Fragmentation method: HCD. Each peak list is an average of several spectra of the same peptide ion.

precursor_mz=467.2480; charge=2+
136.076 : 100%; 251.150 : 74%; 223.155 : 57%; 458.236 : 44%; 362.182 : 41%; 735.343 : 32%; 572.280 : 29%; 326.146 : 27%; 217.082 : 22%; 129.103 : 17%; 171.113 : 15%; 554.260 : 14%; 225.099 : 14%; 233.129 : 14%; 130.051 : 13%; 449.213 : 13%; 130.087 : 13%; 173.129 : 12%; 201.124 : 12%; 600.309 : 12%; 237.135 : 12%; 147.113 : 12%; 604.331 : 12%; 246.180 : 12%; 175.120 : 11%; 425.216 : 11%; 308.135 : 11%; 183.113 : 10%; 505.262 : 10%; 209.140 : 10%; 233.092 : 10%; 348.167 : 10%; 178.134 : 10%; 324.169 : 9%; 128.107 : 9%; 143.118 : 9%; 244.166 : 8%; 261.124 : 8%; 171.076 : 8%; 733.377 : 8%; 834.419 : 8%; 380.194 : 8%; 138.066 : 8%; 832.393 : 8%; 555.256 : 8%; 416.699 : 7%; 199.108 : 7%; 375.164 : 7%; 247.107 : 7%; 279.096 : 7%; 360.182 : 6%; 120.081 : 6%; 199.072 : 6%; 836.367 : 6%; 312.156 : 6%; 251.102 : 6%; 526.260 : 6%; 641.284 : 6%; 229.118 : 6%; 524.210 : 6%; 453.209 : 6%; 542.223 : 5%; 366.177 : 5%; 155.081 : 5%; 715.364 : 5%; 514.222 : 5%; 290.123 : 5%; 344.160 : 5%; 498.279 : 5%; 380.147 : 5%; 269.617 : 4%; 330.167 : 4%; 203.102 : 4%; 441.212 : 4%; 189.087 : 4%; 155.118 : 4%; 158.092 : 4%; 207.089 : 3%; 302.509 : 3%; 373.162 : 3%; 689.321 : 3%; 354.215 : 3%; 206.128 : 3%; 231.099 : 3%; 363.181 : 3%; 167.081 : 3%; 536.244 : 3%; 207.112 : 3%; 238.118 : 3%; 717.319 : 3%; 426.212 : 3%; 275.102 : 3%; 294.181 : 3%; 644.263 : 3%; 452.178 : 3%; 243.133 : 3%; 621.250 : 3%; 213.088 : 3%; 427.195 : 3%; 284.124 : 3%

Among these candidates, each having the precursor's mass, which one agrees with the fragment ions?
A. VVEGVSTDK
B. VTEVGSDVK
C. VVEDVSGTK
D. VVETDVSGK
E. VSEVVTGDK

Answer: B, VTEVGSDVK. Matching the b and y ions to the spectrum gives 4 for A, 8 for B, 3 for C, 4 for D and 2 for E.

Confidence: 99%
Identified fragments: 147.113 (y1), 246.180 (y2), 505.262 (y5), 604.331 (y6), 733.377 (y7), 834.419 (y8), 201.124 (b2), 330.167 (b3), 129.103 (y1-H2O), 130.087 (y1-NH3), 715.364 (y7-H2O), 183.113 (b2-H2O), 312.156 (b3-H2O), 173.129 (a2)